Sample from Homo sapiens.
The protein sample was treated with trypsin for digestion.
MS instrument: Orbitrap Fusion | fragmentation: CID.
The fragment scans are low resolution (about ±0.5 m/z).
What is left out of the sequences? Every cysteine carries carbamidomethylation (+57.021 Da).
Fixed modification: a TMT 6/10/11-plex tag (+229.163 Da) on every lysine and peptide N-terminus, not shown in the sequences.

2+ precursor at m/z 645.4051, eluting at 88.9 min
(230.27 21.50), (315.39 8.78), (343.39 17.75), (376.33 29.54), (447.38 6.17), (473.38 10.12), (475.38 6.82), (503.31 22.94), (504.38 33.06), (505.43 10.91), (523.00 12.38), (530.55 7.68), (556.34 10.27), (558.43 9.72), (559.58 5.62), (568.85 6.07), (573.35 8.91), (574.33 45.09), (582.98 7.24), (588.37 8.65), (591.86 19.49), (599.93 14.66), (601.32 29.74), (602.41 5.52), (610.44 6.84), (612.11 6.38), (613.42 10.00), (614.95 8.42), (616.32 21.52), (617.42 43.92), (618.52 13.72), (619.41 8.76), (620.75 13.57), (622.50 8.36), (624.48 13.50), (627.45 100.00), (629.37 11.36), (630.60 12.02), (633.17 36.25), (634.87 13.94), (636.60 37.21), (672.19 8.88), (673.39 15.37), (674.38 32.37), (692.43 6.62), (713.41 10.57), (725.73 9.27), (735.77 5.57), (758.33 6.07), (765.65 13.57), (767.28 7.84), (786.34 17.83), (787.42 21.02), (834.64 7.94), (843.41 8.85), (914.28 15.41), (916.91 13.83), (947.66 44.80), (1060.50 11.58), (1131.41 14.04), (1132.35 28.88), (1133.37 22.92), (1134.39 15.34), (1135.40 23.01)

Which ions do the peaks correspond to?
a1 315.39, b1 343.39, y1 376.33, y2 447.38, a2 475.38, b2 503.31, y3 504.38, y3 iso1 505.43, a3 588.37, b3 616.32, y4 617.42, y4 iso1 618.52, p-H2O^2 636.60, b4 673.39, y5 674.38, b5 786.34, y6 787.42, b6 843.41, y7 947.66

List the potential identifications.
LCLGLGAK - confident, 99%

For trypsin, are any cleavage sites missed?
No missed sites.

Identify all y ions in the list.
y1, y2, y3, y4, y5, y6 and y7.